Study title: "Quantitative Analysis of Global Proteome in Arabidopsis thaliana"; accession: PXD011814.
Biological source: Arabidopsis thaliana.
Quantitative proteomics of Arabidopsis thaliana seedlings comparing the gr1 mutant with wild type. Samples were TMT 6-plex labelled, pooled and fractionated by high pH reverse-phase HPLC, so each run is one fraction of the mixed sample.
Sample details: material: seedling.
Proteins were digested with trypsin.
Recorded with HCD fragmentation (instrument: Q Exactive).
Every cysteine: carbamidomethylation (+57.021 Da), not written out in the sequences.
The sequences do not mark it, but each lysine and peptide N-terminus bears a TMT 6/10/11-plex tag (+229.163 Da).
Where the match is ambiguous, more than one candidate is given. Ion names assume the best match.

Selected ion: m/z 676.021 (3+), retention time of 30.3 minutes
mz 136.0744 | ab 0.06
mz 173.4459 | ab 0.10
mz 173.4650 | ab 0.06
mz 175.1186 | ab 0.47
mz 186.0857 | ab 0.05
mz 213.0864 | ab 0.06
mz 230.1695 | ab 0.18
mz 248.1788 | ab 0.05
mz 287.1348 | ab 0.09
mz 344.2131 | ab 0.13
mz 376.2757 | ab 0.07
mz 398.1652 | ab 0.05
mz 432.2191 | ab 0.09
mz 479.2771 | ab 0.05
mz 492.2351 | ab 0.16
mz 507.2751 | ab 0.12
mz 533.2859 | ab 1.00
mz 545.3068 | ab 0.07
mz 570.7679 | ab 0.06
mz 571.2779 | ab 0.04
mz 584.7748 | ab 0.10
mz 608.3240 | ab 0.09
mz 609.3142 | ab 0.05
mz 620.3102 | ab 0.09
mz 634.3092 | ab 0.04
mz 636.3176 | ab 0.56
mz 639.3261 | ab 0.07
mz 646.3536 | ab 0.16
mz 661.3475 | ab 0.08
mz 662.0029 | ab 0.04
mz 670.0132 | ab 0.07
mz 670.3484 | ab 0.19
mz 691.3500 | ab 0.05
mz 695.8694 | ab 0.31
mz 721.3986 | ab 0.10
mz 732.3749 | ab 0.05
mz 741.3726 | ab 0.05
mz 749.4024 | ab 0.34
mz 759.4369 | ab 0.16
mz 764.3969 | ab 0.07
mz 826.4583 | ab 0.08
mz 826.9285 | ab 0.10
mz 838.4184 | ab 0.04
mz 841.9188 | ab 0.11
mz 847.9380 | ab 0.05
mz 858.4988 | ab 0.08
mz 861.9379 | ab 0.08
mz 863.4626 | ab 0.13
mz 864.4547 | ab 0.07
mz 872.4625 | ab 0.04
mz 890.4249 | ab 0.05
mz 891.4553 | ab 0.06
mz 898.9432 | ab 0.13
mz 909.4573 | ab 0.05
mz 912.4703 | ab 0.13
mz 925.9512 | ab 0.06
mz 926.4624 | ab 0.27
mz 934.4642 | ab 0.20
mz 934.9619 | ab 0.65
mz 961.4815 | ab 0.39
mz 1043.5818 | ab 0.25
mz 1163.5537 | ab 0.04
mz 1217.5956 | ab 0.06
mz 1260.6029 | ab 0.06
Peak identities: {"175.1186": "y1 +R", "432.2191": "y4 +GAE", "545.3068": "y5 +I", "646.3536": "y6 +T", "759.4369": "y7 +I", "858.4988": "y8 +V", "1043.5818": "y10 +GQ", "639.3261": "y12^2 +PD[+21.9819]", "695.8694": "y13^2 +L", "841.9188": "y15^2 +YE", "344.2131": "b1 +N", "507.2751": "b2 +Y", "636.3176": "b3 +E", "749.4024": "b4 +L", "287.1348": "y2-NH3", "732.3749": "b4-NH3", "479.2771": "a2", "608.3240": "a3", "670.0132": "parent-H2O^3", "670.3484": "parent-NH3^3", "186.0857": "internal GQ", "136.0744": "immonium Y", "230.1695": "cleaved tag"}
Ranked matches:
  NYELPDGQVITIGAER + a sodium ion in place of a proton (+21.982 Da) (site open) 0.90